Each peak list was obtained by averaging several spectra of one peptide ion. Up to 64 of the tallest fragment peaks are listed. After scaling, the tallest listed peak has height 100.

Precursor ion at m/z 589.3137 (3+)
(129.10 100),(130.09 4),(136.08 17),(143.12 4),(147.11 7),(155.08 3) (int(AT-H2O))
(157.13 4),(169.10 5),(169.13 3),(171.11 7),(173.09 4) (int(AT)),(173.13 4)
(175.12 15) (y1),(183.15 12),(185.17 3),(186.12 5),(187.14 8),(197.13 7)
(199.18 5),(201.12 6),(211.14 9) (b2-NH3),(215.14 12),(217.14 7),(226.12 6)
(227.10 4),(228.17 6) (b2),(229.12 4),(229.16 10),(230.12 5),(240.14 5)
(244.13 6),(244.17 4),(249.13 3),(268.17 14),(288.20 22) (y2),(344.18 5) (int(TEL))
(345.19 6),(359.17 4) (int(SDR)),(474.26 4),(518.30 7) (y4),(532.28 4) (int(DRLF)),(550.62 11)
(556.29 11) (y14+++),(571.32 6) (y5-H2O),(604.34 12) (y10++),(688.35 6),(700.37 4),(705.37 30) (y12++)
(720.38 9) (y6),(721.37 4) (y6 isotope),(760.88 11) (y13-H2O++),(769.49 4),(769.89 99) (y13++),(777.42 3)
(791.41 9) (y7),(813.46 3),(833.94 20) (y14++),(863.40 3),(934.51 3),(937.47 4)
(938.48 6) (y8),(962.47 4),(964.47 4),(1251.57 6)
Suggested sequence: VKESDRLFAMATELR - 99%
Formula: C76H128N22O24S
Intensity explained: 46%
Bond coverage: 10 of 14
Residues the ladder does not order: S4-D5, R6-L7, M10-A11, T12-E13

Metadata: Organism: Escherichia coli. The experiment used HCD for fragmentation.